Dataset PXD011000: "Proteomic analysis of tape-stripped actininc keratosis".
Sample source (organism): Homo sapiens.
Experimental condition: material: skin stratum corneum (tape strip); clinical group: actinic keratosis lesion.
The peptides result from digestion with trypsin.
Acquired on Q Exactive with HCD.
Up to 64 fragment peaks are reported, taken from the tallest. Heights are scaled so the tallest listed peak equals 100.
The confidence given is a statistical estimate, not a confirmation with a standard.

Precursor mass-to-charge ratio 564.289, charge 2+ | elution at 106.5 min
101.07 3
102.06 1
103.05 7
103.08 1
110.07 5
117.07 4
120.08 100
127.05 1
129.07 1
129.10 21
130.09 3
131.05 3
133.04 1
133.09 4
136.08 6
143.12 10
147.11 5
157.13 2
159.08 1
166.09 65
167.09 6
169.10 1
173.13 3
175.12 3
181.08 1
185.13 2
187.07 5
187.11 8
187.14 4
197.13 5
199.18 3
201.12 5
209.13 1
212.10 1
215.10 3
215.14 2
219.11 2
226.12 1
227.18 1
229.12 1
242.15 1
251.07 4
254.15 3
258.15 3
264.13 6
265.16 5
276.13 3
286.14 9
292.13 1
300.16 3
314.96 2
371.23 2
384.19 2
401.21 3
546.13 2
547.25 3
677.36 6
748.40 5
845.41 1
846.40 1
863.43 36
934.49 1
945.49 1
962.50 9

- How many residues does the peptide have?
  Length: 10 residues.

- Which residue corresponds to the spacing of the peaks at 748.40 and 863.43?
  gap=115.03; residue=aspartate (D); residue mass=115.03

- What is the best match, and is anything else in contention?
  KGTNYLADVF, 0.99

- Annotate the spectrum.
  120.08: imm F, 166.09: y1, 863.43: b8, 286.14: ADV internal, 962.50: b9, 187.11: DV-CO internal, 677.36: b6, 136.08: imm Y, 748.40: b7, 265.16: y2, 187.07: AD internal, 401.21: b4, 300.16: LAD internal, 215.10: DV internal, 547.25: b5-NH3, 185.13: LA internal, 157.13: LA-CO internal, 384.19: b4-NH3, 846.40: b8-NH3, 169.10: b2-NH3, 159.08: GT internal

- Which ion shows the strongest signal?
  m/z 120.08 is imm F: the immonium ion of phenylalanine.

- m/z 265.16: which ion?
  m/z 265.16 is identified as y2, representing the last 2 residues (VF), charge 1+.